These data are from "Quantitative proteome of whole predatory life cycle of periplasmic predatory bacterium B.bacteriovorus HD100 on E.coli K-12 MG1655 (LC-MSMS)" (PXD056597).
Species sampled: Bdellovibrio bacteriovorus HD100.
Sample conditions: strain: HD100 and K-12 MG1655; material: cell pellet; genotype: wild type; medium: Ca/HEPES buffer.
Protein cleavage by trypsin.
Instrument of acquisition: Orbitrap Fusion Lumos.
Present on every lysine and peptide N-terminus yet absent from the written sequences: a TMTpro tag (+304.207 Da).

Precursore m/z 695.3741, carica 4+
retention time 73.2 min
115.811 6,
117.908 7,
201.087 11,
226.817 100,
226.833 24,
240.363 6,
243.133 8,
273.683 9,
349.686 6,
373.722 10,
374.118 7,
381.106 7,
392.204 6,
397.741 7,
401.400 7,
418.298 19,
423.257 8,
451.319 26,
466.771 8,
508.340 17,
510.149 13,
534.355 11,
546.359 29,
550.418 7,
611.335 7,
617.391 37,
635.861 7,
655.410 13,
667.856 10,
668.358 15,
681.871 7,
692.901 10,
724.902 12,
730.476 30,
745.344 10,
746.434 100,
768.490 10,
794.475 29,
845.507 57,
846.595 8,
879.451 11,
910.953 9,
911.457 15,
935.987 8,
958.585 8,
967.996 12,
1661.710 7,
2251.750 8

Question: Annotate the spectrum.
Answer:
746.434,b(4)+
845.507,b(5)+
617.391,b(3)+
730.476,y(4)-CH4SO+
546.359,b(2)+
794.475,y(4)+
451.319,y(1)+
418.298,b(1)+
911.457,y(13)++ M+1
668.358,y(9)++ M+1
201.087,int AE
534.355,y(2)-CH4SO+
667.856,y(9)++
910.953,y(13)++
243.133,int LE
958.585,b(6)+
397.741,y(4)++
374.118,int EED
635.861,y(9)-CH4SO++

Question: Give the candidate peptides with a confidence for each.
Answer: LQAEVLEEDLNTTSHPVM(ox)K (confidence 99%)

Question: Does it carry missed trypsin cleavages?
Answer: No site was missed.

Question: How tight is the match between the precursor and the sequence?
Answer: m/z calculated: 695.3764. Resulting error: -3.4 ppm.

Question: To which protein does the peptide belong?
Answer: histidine kinase (Bd3450, Q6MHT8), residues 106 to 124.